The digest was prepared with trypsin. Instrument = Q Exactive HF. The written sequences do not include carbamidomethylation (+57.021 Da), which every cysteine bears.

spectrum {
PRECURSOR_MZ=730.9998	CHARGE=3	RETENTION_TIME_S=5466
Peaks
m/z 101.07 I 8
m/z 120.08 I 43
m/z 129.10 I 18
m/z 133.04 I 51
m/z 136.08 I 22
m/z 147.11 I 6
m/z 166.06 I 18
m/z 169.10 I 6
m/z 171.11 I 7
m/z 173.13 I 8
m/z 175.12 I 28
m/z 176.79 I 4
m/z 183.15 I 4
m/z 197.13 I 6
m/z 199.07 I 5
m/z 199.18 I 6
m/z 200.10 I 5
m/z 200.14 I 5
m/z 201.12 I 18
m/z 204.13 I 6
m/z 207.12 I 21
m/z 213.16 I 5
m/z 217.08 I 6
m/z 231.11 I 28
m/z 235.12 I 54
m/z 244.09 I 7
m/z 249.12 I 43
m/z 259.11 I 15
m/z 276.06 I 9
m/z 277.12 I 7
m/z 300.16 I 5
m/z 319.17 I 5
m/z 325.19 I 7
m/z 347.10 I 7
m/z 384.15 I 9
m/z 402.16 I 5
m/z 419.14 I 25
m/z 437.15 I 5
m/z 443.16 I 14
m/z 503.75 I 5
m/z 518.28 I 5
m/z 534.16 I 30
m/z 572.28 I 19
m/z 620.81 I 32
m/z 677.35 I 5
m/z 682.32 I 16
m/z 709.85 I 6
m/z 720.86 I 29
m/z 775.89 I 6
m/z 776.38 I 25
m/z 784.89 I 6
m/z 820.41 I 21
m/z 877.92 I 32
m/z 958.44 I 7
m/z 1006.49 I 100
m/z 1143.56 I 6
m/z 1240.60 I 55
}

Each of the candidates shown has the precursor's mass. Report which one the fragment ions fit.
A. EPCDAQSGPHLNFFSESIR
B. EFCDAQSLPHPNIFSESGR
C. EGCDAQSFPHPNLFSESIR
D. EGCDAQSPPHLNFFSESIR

EFCDAQSLPHPNIFSESGR, option B. Matched b and y ions by option: 1 for A, 16 for B, 2 for C and 2 for D.

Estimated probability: 0.99
Peaks accounted for:
1006.49 → y9
1240.60 → y11
235.12 → PH internal
133.04 → imm. C(cam)
120.08 → imm. F
249.12 → a2
877.92 → y16^2
620.81 → y11^2
534.16 → b4-18
720.86 → y13^2
175.12 → y1
419.14 → b3-18
776.38 → y14-17^2
820.41 → y15^2
207.12 → PH-28 internal
572.28 → y10^2
201.12 → SL internal
682.32 → y6
259.11 → b2-18
276.06 → CD internal
173.13 → SL-28 internal
101.07 → imm. Q
277.12 → b2
347.10 → CDA internal
325.19 → PNI internal
1143.56 → y10
217.08 → SE internal
775.89 → y14-18^2
784.89 → y14^2
677.35 → y12^2
199.07 → SE-18 internal
402.16 → DAQS internal
200.10 → AQ internal
319.17 → y3
503.75 → y9^2
437.15 → b3